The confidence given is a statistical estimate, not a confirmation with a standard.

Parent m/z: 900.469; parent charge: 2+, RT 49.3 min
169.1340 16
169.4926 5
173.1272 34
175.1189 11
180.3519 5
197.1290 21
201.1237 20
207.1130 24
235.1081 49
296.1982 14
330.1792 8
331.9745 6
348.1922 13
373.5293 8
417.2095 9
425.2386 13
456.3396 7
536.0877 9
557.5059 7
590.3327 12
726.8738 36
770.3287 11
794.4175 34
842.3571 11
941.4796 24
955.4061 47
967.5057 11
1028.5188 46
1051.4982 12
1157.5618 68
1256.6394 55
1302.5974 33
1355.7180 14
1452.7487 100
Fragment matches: 175.1189: y1; 590.3327: y5; 794.4175: y7; 941.4796: y8; 1028.5188: y9; 1157.5618: y10; 1256.6394: y11; 1452.7487: y13; 726.8738: y13^2; 235.1081: b2; 348.1922: b3; 330.1792: b3-H2O; 207.1130: a2; 169.1340: internal-PV-CO; 197.1290: internal-PV; 296.1982: internal-PVV; 425.2386: internal-PVVE
Candidate: AYLPVVESFGFSSQLR (confident)
Mods: none | Formula: C84H126N20O24 | Calculated mass: 1798.9254 Da | Explained intensity: 68% | Backbone bonds with an ion: 9 of 15 | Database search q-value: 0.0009 | Organism: Arabidopsis thaliana | Precursor neutral mass: 1798.923 Da

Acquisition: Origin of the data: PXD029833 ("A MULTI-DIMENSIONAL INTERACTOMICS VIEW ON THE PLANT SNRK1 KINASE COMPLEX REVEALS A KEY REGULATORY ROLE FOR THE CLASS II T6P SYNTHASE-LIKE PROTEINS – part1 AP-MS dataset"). The biological source of the sample is Arabidopsis thaliana. Enzymatic digestion was performed using trypsin.